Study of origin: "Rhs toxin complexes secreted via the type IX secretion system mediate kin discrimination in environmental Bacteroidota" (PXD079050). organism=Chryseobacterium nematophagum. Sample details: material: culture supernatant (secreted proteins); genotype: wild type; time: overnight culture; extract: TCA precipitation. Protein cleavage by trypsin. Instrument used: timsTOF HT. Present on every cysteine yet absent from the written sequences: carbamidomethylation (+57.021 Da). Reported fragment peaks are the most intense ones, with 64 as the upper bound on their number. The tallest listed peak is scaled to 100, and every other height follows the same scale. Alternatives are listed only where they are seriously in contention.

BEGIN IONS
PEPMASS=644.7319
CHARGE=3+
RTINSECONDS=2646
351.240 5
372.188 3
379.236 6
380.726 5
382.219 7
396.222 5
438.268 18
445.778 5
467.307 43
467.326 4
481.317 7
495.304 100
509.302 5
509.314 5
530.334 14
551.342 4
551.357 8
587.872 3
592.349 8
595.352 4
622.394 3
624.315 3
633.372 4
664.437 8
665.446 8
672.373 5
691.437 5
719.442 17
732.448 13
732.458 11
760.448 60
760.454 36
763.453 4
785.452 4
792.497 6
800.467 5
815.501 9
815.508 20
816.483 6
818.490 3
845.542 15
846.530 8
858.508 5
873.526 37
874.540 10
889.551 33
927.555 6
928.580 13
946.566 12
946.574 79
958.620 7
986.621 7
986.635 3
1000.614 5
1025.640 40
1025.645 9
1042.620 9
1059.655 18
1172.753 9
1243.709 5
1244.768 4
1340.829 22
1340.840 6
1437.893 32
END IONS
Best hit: RGAPIPPAILGPQLLYKK
Estimated probability: 0.99
Could also be: none
Calculated mass: 1931.1720 Da
Error: +0.9 ppm
Measured neutral mass: 1931.174 Da
Stretches of unproven order: R1-P4, Y16-K18
Peak labels: y3 438.268 | y4 551.357 | y5 664.437 | y6 792.497 | y7 889.551 | y8 946.574 | y9 1059.655 | y9^2 530.334 | y10 1172.753 | y11^2 622.394 | y12 1340.829 | y13 1437.893 | y13^2 719.442 | b4 382.219 | b5 495.304 | b6 592.349 | b8 760.448 | b8^2 380.726 | b9 873.526 | b10 986.621 | y9-NH3 1042.620 | b7-NH3 672.373 | b11-H2O 1025.640 | a5 467.307 | a8 732.448 | a10 958.620 | int. APIP 379.236 | int. LGPQ 396.222